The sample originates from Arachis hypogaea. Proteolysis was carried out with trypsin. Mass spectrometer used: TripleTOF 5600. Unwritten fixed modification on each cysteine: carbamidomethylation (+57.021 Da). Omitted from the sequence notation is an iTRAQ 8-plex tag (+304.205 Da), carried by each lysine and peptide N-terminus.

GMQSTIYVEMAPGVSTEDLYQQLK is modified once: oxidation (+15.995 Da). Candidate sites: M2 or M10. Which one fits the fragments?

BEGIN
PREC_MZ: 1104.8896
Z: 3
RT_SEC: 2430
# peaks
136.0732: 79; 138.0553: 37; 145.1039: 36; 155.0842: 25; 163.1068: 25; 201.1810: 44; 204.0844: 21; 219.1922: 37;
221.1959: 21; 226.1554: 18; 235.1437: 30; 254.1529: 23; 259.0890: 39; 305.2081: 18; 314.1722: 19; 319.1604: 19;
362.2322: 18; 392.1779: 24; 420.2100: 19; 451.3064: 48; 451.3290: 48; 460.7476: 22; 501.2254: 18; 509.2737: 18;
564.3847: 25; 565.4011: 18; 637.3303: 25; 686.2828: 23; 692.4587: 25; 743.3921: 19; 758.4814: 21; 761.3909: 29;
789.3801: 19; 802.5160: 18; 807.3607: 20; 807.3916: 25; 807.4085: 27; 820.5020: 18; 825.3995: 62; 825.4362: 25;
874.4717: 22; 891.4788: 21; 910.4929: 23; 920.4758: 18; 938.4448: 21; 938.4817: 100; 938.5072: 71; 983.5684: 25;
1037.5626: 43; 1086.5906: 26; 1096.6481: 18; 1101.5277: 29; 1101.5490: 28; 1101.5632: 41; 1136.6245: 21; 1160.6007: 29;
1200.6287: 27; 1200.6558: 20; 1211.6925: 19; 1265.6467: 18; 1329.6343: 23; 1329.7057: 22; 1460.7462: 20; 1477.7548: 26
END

The ion evidence from b5+ at 825.3995, b6+ at 938.4817 and b7+ at 1101.5490 matches a modified M2 and not a modification on M10. Localized to M2: GM[+15.9949]QSTIYVEMAPGVSTEDLYQQLK.

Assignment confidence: 0.99
Identified fragments:
- 136.0732: immonium Y
- 362.2322: b1+
- 392.1779: int(YVE)
- 509.2737: b2+
- 637.3303: b3+
- 692.4587: y3+
- 807.3916: b5-H2O+
- 825.3995: b5+
- 891.4788: y13++
- 910.4929: a6+
- 920.4758: b6-H2O+
- 938.4817: b6+
- 983.5684: y5+
- 1096.6481: y6+
- 1101.5490: b7+
- 1136.6245: b8-CH4SO+
- 1200.6287: b8+
- 1211.6925: y7+
- 1329.7057: y21-H2O++